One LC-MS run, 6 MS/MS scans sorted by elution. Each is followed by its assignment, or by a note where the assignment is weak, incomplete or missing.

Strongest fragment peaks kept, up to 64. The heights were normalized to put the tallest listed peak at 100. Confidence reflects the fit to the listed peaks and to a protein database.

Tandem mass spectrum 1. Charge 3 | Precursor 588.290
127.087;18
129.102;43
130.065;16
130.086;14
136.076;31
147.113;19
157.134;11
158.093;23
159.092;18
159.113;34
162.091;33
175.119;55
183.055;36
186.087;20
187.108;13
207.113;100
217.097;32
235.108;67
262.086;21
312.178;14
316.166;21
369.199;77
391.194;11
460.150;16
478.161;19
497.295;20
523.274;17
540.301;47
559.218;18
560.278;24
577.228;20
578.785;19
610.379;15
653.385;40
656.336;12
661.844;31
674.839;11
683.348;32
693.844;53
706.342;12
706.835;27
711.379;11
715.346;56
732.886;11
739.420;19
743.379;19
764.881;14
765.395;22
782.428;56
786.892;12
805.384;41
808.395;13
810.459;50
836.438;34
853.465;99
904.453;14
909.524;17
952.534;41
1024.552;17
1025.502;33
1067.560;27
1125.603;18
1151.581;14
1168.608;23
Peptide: FSVGGM[Oxidation]TDVAEIK[Carbamyl]GHR - very likely, 90%
Molecular formula: C74H119N23O25S; Intensity explained: 58%; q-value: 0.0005
Fragment matches: 158.09: y1-NH3, 159.11: internal-SV-CO, 175.12: y1, 187.11: internal-SV, 207.11: a2, 217.10: b2-H2O, 235.11: b2, 262.09: internal-GGM[Oxidation], 312.18: y2, 316.17: b3-H2O, 369.20: y3, 391.19: b4, 523.27: y4-NH3, 540.30: y4, 653.39: y5, 683.35: y13-CH4SO(2+), 706.34: y13-H2O(2+), 706.84: y13-NH3(2+), 715.35: y13(2+), 732.89: y14-CH4SO(2+), 764.88: y14(2+), 765.40: y6-NH3, 782.43: y6, 808.40: y15(2+), 836.44: y7-NH3, 853.47: y7, 952.53: y8, 1067.56: y9, 1151.58: y10-NH3, 1168.61: y10

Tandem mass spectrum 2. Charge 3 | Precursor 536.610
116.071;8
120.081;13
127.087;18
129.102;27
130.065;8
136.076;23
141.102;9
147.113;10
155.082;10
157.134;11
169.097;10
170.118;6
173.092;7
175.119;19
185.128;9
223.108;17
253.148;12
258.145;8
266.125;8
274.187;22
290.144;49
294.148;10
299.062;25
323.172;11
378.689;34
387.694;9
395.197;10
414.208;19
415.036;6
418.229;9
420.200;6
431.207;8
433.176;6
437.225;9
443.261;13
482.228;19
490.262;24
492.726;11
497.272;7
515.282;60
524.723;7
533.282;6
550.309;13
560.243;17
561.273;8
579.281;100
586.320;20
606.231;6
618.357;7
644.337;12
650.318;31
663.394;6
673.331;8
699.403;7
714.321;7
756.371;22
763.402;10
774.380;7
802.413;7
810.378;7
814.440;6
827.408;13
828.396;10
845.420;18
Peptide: [Carbamyl]-MQKEITALAPSTM[Oxidation]K - likely, 70%; alternatively MQK[Carbamyl]EITALAPSTM[Oxidation]K - long shot, 10%; alternatively other - long shot, 20%
Fragment matches for the leading candidate: 129.10: y1-H2O, 141.10: internal-AP-CO, 147.11: y1, 155.08: internal-TA-H2O, 157.13: internal-AL-CO, 169.10: internal-AP, 173.09: internal-TA, 185.13: internal-AL, 258.15: y5-CH4SO(2+), 290.14: y5(2+), 294.15: y2, 378.69: b6-H2O(2+), 387.69: b6(2+), 395.20: y3, 414.21: b7-H2O(2+), 418.23: y4-CH4SO, 431.21: b3, 433.18: internal-PSTM[Oxidation], 482.23: y4, 515.28: y5-CH4SO, 561.27: y5-H2O, 579.28: y5, 586.32: y6-CH4SO, 650.32: y6, 673.33: b5, 699.40: y7-CH4SO, 756.37: b6-H2O, 763.40: y7, 774.38: b6, 827.41: b7-H2O, 828.40: b7-NH3, 845.42: b7

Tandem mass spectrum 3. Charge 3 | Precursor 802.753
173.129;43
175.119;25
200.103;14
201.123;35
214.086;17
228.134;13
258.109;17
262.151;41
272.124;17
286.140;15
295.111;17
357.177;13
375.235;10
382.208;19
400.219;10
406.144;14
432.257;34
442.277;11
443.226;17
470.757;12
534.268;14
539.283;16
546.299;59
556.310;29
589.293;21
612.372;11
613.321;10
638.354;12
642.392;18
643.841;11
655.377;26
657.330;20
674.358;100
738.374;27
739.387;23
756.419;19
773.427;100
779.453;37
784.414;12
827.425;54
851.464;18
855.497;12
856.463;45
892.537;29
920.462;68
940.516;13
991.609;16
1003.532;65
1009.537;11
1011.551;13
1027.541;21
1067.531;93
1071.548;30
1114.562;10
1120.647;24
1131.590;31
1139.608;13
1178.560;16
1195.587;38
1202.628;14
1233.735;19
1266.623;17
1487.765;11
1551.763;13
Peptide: VTPSSK[Carbamyl]IVGDLAQFM[Oxidation]VQNGLSR - very likely, 90%
Molecular formula: C103H172N30O34S; Intensity explained: 69%; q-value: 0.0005
Fragment matches: 173.13: a2, 175.12: y1, 200.10: internal-AQ, 201.12: b2, 228.13: internal-VQ, 262.15: y2, 272.12: internal-PSS, 286.14: internal-TPS, 295.11: internal-FM[Oxidation], 357.18: internal-GDLA, 375.24: y3, 432.26: y4, 443.23: internal-PSSK[Carbamyl], 534.27: y9(2+), 546.30: y5, 556.31: internal-PSSK[Carbamyl]I, 589.29: y10-H2O(2+), 655.38: internal-PSSK[Carbamyl]IV, 657.33: y6-NH3, 674.36: y6, 756.42: b7, 773.43: y7, 855.50: b8, 856.46: y8-CH4SO, 920.46: y8, 1003.53: y9-CH4SO, 1009.54: b10-H2O, 1027.54: b10, 1067.53: y9, 1131.59: y10-CH4SO, 1178.56: y10-NH3, 1195.59: y10, 1202.63: y11-CH4SO, 1266.62: y11, 1487.77: y14-CH4SO, 1551.76: y14

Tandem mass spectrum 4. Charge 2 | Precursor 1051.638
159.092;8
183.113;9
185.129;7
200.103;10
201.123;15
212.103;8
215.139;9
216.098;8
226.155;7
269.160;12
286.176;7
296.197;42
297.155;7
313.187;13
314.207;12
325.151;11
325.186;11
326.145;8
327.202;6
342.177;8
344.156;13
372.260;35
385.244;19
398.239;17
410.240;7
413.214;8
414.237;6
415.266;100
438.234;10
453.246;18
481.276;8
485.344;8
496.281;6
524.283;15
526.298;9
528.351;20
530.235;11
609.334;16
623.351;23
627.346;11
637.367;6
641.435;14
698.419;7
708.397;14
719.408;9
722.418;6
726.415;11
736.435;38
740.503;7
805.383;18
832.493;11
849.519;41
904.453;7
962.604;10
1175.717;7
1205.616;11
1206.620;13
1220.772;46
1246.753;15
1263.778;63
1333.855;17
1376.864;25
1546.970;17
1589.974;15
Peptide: VTIAQGGVLPNIQAVLLPK[Carbamyl]K - very likely, 85%; alternatively other - long shot, 15%
Molecular formula: C96H168N26O26; Intensity explained: 59%; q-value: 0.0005
Fragment matches: 183.11: b2-H2O, 185.13: internal-IA, 200.10: internal-AQ, 201.12: b2, 212.10: internal-PN, 215.14: internal-TI, 269.16: internal-PK[Carbamyl], 286.18: internal-TIA, 296.20: b3-H2O, 313.19: internal-IAQ, 314.21: b3, 325.19: internal-LPN, 327.20: internal-GGVL, 342.18: internal-QGGV, 385.24: b4, 398.24: y3-NH3, 414.24: internal-TIAQ, 415.27: y3, 453.25: internal-PNIQ, 496.28: b5-NH3, 524.28: internal-PNIQA, 528.35: y4, 609.33: b7-H2O, 623.35: internal-PNIQAV, 627.35: b7, 641.44: y5, 698.42: a8, 708.40: b8-H2O, 726.42: b8, 740.50: y6, 1246.75: y11-NH3, 1263.78: y11, 1376.86: y12, 1589.97: y15

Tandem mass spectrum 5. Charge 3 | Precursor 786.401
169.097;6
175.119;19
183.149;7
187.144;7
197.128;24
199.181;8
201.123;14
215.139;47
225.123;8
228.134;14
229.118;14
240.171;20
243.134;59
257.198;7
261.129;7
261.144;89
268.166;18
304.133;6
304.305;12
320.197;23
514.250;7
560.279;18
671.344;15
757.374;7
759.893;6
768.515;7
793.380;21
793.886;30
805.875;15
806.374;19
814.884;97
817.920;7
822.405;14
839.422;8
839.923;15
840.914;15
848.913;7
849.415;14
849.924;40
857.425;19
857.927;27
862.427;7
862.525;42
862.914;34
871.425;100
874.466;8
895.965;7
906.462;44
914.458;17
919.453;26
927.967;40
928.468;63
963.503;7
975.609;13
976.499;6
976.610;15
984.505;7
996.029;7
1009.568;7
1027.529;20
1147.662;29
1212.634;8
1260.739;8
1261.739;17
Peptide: KVHVTK[Carbamyl]DM[Oxidation]TLEGDDLILEIE - long shot, 20%; alternatively K[Carbamyl]VHVTKDM[Oxidation]TLEGDDLILEIE - long shot, 15%; alternatively other - likely, 65%
Fragment matches for the leading candidate: 243.13: y2-H2O, 261.14: y2, 671.34: b11(2+), 757.37: b13(2+), 805.88: b14-H2O(2+), 806.37: b14-NH3(2+), 814.88: b14(2+), 862.43: b15-H2O(2+), 862.91: b15-NH3(2+), 871.43: b15(2+), 919.45: b16-NH3(2+), 927.97: b16(2+), 928.47: b16(2+)+i, 984.51: b17(2+), 1212.63: b10

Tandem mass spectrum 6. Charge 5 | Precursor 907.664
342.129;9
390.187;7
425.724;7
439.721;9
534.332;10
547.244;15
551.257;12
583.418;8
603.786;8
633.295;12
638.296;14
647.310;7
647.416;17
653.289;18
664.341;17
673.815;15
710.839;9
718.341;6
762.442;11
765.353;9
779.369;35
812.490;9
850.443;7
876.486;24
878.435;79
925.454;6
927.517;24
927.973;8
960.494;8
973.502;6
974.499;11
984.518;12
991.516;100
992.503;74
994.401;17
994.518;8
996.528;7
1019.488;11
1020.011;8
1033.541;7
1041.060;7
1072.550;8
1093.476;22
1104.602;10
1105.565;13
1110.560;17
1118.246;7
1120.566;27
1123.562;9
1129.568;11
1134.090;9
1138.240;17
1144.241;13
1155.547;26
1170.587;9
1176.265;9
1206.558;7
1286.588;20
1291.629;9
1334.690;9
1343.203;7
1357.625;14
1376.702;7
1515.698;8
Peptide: LGEHNIDVLEGNEQFINAAK[Carbamyl]IITHPNFNGNTLDNDIM[Oxidation]LIK - long shot, 15%; alternatively LGEHNIDVLEGNEQFINAAKIITHPNFNGNTLDNDIM[Oxidation]LIK[Carbamyl] - long shot, 10%; alternatively other - likely, 75%
Fragment matches for the leading candidate: 390.19: b7(2+), 439.72: b8(2+), 551.26: b5, 647.31: b6-NH3, 664.34: b6, 710.84: b13(2+), 779.37: b7, 850.44: a8, 878.44: b8, 973.50: b9-H2O, 974.50: b9-NH3, 991.52: b9, 1120.57: b10, 1291.63: b12

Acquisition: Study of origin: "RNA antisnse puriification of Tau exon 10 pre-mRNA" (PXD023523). The sample material stems from Homo sapiens. The sample was digested using trypsin. Data were collected with HCD fragmentation on Q Exactive HF.